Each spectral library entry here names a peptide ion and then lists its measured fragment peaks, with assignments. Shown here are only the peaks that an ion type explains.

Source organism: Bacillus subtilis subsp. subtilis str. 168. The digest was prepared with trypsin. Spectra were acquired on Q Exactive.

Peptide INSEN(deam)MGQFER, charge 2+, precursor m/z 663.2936
120.081 = 11 "immonium F"
175.120 = 31 "y1"
200.140 = 19 "a2"
202.082 = 19 "int(NS)"
211.108 = 17 "b2-NH3"
228.135 = 44 "b2"
297.157 = 8 "b3-H2O"
315.168 = 14 "b3"
451.228 = 16 "y3"
636.314 = 52 "y5"
767.356 = 45 "y6"
882.381 = 54 "y7"
1011.409 = 23 "y8"
1098.455 = 100 "y9"
1212.494 = 31 "y10"
Confidence: near certain, 99%

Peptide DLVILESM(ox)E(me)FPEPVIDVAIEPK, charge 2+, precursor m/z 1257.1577
129.102 = 6 "y1-H2O"
147.113 = 6 "y1"
185.165 = 3 "int(LV-CO)"
197.129 = 3 "int(PV)"
199.181 = 3 "int(IL-CO)"
201.124 = 10 "a2"
213.160 = 7 "int(LV)"
226.155 = 4 "y2-H2O"
227.103 = 6 "int(PE)"
227.176 = 6 "int(IL)"
229.118 = 39 "b2"
235.075 = 5 "int(SM(ox))"
244.166 = 42 "y2"
326.243 = 5 "int(LVI)"
328.187 = 82 "b3"
346.105 = 4 "int(ESM(ox)-H2O)"
355.199 = 27 "y3-H2O"
364.118 = 4 "int(ESM(ox))"
373.209 = 8 "y3"
378.133 = 4 "int(SM(ox)E(me))"
423.221 = 6 "int(PEPV)"
425.239 = 11 "int(PVID)"
441.271 = 49 "b4"
455.286 = 4 "int(VILE)"
486.294 = 5 "y4"
507.176 = 4 "int(ESM(ox)E(me))"
524.309 = 4 "int(PVIDV)"
536.309 = 5 "int(PEPVI)"
554.355 = 16 "b5"
557.331 = 15 "y5"
595.345 = 6 "int(PVIDVA)"
651.336 = 8 "int(PEPVID)"
656.398 = 9 "y6"
683.396 = 10 "b6"
752.415 = 4 "b7-H2O"
770.424 = 6 "b7"
771.425 = 10 "y7"
1060.522 = 7 "b9"
1080.633 = 21 "y10"
1306.725 = 100 "y12"
1453.797 = 23 "y13"
1596.845 = 8 "y14"
Confidence: very likely, 90%